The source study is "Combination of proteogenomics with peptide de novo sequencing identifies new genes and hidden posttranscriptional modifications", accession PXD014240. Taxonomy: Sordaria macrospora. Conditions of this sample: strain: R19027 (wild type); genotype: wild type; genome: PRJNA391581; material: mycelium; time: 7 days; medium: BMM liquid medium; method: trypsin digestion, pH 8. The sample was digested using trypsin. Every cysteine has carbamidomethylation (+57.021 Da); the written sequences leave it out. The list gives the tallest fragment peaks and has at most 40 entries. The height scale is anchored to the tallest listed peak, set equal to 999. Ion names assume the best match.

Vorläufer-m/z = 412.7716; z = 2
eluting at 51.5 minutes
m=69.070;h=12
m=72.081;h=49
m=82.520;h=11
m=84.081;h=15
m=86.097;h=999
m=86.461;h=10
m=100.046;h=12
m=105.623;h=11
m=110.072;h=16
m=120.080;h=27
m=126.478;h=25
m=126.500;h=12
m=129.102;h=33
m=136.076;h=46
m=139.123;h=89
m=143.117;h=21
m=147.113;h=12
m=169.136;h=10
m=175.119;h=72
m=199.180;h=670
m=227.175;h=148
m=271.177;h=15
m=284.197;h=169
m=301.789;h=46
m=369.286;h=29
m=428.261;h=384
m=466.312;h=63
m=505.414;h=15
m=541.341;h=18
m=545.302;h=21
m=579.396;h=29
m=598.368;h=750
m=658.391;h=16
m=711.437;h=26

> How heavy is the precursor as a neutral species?
823.529 Da. Working: subtract the proton mass 1.00728 from the m/z, then multiply by 2.

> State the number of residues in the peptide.
Its length is 8 residues.

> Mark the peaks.
175.119 (y1 +R), 428.261 (y4 +PGV), 541.341 (y5 +L), 271.177 (y5++), 598.368 (y6 +G), 227.175 (b2 +LI), 284.197 (b3 +G), 199.180 (a2), 72.081 (imm V), 86.097 (imm L/I)

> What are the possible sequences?
LIGLPGVR
ID confidence: confident

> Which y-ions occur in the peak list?
y1, y4, y5 and y6.

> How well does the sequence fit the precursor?
From the calculated m/z, 412.7713, an error of +0.8 ppm follows.